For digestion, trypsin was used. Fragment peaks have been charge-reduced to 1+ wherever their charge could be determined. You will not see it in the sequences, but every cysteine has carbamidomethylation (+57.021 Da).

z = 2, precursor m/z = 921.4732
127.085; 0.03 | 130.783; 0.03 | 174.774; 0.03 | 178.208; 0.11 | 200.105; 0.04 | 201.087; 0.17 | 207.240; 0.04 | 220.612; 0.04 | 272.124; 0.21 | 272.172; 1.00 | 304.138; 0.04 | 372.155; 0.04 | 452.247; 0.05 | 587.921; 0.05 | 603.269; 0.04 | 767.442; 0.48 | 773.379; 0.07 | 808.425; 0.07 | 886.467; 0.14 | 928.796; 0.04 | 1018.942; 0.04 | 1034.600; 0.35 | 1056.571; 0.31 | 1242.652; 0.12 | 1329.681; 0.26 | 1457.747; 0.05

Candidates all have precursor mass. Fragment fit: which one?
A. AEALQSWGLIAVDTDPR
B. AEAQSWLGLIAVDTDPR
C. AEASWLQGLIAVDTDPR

Choice A (AEALQSWGLIAVDTDPR). Per candidate, the matched b and y ions number 10 for A, 7 for B and 7 for C.

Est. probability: 0.99
Annotation: 201.087 [b2] | 272.124 [b3] | 272.172 [y2] | 603.269 [y5] | 773.379 [y7] | 886.467 [y8] | 1056.571 [y10] | 1242.652 [y11] | 1329.681 [y12] | 1457.747 [y13]